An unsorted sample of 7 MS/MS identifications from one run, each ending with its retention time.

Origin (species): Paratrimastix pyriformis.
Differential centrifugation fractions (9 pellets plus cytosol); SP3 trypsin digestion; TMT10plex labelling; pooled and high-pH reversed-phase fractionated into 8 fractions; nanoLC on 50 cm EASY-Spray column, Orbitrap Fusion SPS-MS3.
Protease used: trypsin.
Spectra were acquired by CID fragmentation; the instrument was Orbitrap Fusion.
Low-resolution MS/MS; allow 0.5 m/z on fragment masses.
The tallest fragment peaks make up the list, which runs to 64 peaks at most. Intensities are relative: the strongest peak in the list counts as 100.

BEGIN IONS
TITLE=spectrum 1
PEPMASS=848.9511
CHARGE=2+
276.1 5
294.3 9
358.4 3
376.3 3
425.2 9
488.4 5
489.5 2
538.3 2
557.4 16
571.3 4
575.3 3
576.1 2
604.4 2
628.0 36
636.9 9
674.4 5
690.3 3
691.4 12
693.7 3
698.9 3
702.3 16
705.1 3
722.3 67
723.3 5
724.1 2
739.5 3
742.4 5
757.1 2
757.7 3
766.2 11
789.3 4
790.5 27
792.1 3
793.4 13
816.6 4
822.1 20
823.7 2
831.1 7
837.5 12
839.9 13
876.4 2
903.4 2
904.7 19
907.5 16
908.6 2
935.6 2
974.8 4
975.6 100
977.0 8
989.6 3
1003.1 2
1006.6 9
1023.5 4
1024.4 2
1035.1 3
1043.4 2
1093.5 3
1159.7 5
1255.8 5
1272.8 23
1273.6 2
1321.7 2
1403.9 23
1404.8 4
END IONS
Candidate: [+229.1629]-QLGYVNAPSLMQF
Certainty: 99%
Assignments: 276.1: y2-18 | 294.3: y2 | 358.4: b1 | 425.2: y3 | 538.3: y4 | 674.4: b4-17 | 691.4: b4 | 722.3: y6 | 723.3: y6 M+1 | 790.5: b5 | 793.4: y7 | 839.9: parent-18^2 | 904.7: b6 | 907.5: y8 | 908.6: y8 M+1 | 975.6: b7 | 989.6: y9-17 | 1006.6: y9 | 1159.7: b9 | 1255.8: b10-17 | 1272.8: b10 | 1321.7: y12-18 | 1403.9: b11 | 1404.8: b11 M+1
Elution time: 155.0 minutes

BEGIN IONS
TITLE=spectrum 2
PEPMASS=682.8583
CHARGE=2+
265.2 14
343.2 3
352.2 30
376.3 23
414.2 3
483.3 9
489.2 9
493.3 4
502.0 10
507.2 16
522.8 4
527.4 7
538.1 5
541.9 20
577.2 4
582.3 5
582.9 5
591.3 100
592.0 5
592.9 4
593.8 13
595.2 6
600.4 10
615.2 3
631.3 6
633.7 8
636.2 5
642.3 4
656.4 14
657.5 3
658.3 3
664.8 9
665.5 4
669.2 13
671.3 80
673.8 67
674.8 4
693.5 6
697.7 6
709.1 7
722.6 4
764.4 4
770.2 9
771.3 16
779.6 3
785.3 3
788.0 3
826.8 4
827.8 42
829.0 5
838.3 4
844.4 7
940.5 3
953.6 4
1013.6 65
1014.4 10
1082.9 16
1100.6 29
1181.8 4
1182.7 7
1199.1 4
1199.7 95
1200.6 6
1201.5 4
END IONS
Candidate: [+229.1629]-LALENGWSVM[+15.9949]
Certainty: 99%
Assignments: 265.2: y2 | 343.2: b1 | 352.2: y3 | 527.4: b3 | 538.1: y4 | 577.2: y5-18 | 656.4: b4 | 657.5: b4 M+1 | 673.8: parent-18^2 | 838.3: y7 | 1013.6: b7 | 1014.4: b7 M+1 | 1100.6: b8 | 1181.8: b9-18 | 1182.7: b9-17 | 1199.7: b9 | 1200.6: b9 M+1
Elution time: 135.0 minutes

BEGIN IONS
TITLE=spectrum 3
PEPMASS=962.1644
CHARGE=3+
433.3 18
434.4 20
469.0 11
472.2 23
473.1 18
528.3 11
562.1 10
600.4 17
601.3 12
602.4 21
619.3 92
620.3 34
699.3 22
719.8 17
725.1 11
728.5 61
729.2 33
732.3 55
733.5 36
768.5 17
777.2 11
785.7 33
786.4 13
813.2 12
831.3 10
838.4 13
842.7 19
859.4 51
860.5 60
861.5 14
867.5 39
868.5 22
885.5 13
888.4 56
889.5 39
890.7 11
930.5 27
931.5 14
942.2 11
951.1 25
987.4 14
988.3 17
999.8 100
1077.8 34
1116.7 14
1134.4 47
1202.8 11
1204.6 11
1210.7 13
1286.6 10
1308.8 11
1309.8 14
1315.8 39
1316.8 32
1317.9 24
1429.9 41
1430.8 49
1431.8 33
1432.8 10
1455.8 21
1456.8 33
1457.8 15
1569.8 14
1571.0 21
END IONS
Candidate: [+229.1629]-QLEVC[+57.0215]VPFLNPNEQVGVIGESGNR
Certainty: 99%
Assignments: 433.3: y4 | 562.1: y5 | 600.4: b3 | 619.3: y6 | 620.3: y6 M+1 | 699.3: b4 | 728.5: y14^2 | 732.3: y7 | 785.7: y15^2 | 831.3: y8 | 859.4: b5 | 885.5: b13^2 | 888.4: y9 | 889.5: y9 M+1 | 987.4: y10 | 1202.8: b8 | 1315.8: b9 | 1316.8: b9 M+1 | 1429.9: b10 | 1455.8: y14 | 1569.8: y15
Elution time: 148.0 minutes

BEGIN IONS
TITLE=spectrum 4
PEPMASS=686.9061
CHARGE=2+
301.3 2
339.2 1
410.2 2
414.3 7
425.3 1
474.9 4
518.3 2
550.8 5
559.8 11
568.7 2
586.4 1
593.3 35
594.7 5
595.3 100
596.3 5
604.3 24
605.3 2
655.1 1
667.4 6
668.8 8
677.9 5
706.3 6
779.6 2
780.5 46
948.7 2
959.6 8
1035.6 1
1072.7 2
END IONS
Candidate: [+229.1629]-ALPGVIPASTAF
Certainty: 99%
Assignments: 301.3: b1 | 414.3: b2 | 425.3: y4 | 593.3: y6 | 667.4: b5 | 677.9: parent-18^2 | 706.3: y7 | 780.5: b6 | 948.7: b8 | 959.6: y10 | 1035.6: b9
Elution time: 147.1 minutes

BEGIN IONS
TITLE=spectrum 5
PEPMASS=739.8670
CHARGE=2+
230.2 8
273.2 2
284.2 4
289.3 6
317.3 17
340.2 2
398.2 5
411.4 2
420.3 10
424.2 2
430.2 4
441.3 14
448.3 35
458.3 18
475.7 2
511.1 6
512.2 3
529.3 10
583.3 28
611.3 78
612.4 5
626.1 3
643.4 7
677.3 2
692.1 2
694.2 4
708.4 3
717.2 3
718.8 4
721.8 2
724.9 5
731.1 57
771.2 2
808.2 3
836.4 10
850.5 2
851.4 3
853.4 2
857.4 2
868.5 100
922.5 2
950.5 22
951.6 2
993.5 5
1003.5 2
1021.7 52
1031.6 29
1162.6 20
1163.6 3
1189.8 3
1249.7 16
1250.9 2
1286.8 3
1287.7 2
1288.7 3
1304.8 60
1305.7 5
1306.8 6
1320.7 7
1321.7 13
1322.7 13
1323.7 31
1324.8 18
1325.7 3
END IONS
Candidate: [+229.1629]-SMYPQNAPADR
Certainty: 99%
Assignments: 289.3: a1 | 317.3: b1 | 420.3: a2 | 430.2: b2-18 | 441.3: y4-17 | 448.3: b2 | 458.3: y4 | 529.3: y5 | 583.3: a3 | 611.3: b3 | 612.4: b3 M+1 | 643.4: y6 | 708.4: b4 | 731.1: parent-18^2 | 771.2: y7 | 836.4: b5 | 850.5: y8-18 | 851.4: y8-17 | 868.5: y8 | 922.5: a6 | 950.5: b6 | 951.6: b6 M+1 | 993.5: a7 | 1003.5: b7-18 | 1021.7: b7 | 1031.6: y9 | 1162.6: y10 | 1163.6: y10 M+1 | 1189.8: b9 | 1286.8: b10-18 | 1304.8: b10 | 1305.7: b10 M+1
Elution time: 57.3 minutes

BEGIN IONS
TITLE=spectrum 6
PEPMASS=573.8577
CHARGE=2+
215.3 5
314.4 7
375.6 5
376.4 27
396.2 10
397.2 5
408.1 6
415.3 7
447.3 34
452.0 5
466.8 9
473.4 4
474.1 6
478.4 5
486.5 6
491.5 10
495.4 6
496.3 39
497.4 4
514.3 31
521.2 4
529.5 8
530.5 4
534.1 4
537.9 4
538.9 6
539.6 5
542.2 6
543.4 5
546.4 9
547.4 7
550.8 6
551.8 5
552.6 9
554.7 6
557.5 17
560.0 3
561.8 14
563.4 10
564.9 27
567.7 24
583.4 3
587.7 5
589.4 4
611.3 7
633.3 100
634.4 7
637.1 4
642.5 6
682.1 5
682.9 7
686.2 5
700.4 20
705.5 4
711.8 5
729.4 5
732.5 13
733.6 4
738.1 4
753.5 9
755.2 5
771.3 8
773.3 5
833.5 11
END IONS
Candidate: TLVTVWAK[+229.1629]
Certainty: 99%
Assignments: 215.3: b2 | 376.4: y1 | 415.3: b4 | 447.3: y2 | 466.8: y6^2 | 496.3: b5-18 | 497.4: b5-18 M+1 | 514.3: b5 | 564.9: parent-18^2 | 633.3: y3 | 634.4: y3 M+1 | 700.4: b6 | 732.5: y4 | 733.6: y4 M+1 | 753.5: b7-18 | 771.3: b7 | 833.5: y5
Elution time: 95.0 minutes

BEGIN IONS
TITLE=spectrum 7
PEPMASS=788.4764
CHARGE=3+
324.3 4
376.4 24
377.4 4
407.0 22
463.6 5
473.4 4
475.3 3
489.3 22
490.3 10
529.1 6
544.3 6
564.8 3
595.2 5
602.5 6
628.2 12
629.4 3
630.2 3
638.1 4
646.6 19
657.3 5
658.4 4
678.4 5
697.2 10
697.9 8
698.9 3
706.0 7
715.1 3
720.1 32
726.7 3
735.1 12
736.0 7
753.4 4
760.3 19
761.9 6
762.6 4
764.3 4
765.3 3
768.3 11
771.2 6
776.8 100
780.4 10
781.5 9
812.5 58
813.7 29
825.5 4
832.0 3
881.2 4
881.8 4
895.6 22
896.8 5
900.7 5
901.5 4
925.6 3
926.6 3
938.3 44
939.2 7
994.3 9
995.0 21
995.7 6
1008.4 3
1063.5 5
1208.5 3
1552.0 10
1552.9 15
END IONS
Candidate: [+229.1629]-PVLNQNPPSDFIPLILK[+229.1629]
Certainty: 99%
Assignments: 376.4: y1 | 377.4: y1 M+1 | 407.0: y5^2 | 489.3: y2 | 602.5: y3 | 646.6: b10^2 | 720.1: b11^2 | 735.1: y11^2 | 776.8: b12^2 | 812.5: y5 | 813.7: y5 M+1 | 895.6: b6 | 896.8: b6 M+1 | 925.6: y6 | 938.3: b15^2 | 995.0: b16^2 | 1552.0: b12
Elution time: 158.0 minutes